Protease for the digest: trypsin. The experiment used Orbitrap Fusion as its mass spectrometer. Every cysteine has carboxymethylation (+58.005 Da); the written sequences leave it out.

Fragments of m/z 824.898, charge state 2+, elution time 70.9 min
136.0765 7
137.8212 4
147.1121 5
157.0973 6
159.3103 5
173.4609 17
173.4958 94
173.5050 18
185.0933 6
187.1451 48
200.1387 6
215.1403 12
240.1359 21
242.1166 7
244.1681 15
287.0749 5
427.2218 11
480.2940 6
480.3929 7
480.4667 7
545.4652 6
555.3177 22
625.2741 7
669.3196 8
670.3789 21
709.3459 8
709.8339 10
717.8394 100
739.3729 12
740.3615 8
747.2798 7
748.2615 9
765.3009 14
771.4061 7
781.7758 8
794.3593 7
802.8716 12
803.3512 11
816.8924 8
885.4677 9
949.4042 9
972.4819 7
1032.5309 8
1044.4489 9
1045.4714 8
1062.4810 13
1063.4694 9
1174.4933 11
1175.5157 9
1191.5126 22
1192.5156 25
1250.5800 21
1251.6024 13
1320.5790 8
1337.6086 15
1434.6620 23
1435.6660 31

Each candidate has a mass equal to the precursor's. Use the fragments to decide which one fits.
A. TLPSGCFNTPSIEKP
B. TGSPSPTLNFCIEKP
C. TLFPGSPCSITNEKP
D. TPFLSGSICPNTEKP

A, TLPSGCFNTPSIEKP.

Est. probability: 99%
Peak labels: 717.8394 is y13++; 187.1451 is a2; 1435.6660 is y13 isotope; 1434.6620 is y13; 555.3177 is y5-H2O; 1250.5800 is y11; 670.3789 is y6; 1337.6086 is y12; 244.1681 is y2; 215.1403 is b2; 427.2218 is PSIE internal; 885.4677 is y8; 1320.5790 is y12-NH3; 1032.5309 is y9; 242.1166 is PSG internal